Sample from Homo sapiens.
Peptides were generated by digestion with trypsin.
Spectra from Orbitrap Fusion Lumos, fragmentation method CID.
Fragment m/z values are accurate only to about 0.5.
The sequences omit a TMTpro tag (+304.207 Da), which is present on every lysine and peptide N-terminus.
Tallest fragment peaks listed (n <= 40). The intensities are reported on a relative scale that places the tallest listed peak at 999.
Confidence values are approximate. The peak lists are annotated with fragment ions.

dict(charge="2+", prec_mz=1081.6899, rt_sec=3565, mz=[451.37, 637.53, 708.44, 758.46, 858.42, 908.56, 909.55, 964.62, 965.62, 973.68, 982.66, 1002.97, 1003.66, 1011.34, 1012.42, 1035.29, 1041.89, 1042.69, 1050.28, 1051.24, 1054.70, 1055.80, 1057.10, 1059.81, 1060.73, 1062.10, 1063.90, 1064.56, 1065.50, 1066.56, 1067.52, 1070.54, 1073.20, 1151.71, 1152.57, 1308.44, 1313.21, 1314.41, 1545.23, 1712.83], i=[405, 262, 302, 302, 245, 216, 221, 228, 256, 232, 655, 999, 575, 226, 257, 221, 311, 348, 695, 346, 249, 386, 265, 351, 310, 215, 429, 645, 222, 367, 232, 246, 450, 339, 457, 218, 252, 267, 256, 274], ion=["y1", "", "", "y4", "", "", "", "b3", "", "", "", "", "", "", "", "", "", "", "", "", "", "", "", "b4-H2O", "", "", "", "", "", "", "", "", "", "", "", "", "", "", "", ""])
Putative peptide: KNILLTIGSYK (confidence 90%)
PTMs: only the fixed ones
Formula: C82[13C]21H175N17[15N]6O25
Error: -0.2 ppm
Explained intensity: 9%
Bond coverage: 3 of 10
Species: Homo sapiens
Neutral mass: 2161.365 Da
Order taken from the database: K1-I3, L4-I7, G8-Y10